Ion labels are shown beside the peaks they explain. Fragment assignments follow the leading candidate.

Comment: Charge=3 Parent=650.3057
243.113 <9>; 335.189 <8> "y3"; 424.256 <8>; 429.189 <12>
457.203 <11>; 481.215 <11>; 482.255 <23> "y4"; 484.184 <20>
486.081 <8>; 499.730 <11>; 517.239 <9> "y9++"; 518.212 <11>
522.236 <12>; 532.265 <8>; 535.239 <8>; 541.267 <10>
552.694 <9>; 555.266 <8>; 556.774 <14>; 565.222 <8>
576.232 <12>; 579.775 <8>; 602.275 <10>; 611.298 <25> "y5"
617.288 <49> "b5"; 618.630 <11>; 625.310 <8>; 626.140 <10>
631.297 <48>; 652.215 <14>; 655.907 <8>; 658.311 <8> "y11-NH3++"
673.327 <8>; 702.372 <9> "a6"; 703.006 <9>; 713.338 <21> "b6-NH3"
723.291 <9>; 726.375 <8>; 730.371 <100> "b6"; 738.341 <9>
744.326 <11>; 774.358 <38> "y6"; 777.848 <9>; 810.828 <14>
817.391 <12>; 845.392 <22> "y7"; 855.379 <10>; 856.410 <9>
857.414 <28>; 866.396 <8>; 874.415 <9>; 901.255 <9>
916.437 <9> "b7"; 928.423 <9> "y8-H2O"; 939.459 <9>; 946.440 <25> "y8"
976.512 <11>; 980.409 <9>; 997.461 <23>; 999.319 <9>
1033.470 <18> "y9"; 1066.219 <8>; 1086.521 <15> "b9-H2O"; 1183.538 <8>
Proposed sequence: VPYEQLWSTAYEFSTK
ID confidence: very high, 99%
Runners-up: none in contention
Mods: none
Formula: C92H129N19O28
Calculated mass: 1947.9254 Da
Matched intensity: 42%
Bonds covered: 9 of 15
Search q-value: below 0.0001
Precursor neutral mass: 1947.895 Da
Order not shown by the fragments: V1-Q5, S14-K16

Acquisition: The sample: organism: Macaca fascicularis; material: sperm. The proteins were cleaved with trypsin. Instrument = timsTOF Pro.